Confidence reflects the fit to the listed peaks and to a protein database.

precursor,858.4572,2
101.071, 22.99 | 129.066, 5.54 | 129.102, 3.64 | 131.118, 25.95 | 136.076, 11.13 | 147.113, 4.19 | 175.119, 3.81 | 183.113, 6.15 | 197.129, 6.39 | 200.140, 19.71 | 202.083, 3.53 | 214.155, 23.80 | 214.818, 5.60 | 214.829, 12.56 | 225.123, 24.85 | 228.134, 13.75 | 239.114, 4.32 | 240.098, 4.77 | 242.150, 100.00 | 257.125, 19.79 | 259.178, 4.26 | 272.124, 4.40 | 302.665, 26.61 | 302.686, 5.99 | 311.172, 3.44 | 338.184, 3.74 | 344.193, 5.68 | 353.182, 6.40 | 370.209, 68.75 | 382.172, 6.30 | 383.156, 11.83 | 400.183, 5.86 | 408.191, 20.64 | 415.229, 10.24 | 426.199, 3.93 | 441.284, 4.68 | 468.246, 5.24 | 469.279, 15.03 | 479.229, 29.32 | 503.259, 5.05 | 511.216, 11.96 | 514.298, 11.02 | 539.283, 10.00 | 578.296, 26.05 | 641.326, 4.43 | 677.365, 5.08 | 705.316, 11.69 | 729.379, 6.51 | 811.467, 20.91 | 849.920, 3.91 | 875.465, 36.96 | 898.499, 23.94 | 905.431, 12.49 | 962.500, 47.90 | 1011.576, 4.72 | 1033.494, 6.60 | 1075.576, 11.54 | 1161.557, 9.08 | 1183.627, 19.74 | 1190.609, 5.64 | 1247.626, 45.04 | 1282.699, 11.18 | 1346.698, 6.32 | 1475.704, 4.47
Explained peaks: 147.113 y1 | 408.191 y4 | 479.229 y5 | 578.296 y6 | 677.365 y7 | 875.465 y9 | 962.500 y10 | 1075.576 y11 | 1190.609 y12 | 1247.626 y13 | 1346.698 y14 | 242.150 b2 | 370.209 b3 | 469.279 b4 | 641.326 b6 | 129.102 y1-H2O | 344.193 y4-CH4SO | 415.229 y5-CH4SO | 514.298 y6-CH4SO | 811.467 y9-CH4SO | 898.499 y10-CH4SO | 1011.576 y11-CH4SO | 1183.627 y13-CH4SO | 1282.699 y14-CH4SO | 225.123 b2-NH3 | 353.182 b3-NH3 | 214.155 a2 | 441.284 a4 | 129.066 AG internal | 200.140 QV-CO internal | 228.134 QV internal | 257.125 QQ internal | 272.124 VGD internal | 400.183 QVGD internal | 101.071 immonium Q
Possible identities:
- IQQVGDISPTVVAGGM(ox)K, 99%
Chemical formula: C73H126N20O25S
Calculated mass: 1714.8924 Da
Precursor mass error: +4.4 ppm
Intensity explained: 74%
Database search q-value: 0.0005
Order taken from the database: I1-Q2, P9-T10, G14-M16

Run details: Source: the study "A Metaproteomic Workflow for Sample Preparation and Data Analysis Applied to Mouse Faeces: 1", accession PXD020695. Recorded for this sample: organism: mouse gut metagenome; material: faeces. enzyme=trypsin. Instrument: Q Exactive HF (fragmentation by HCD).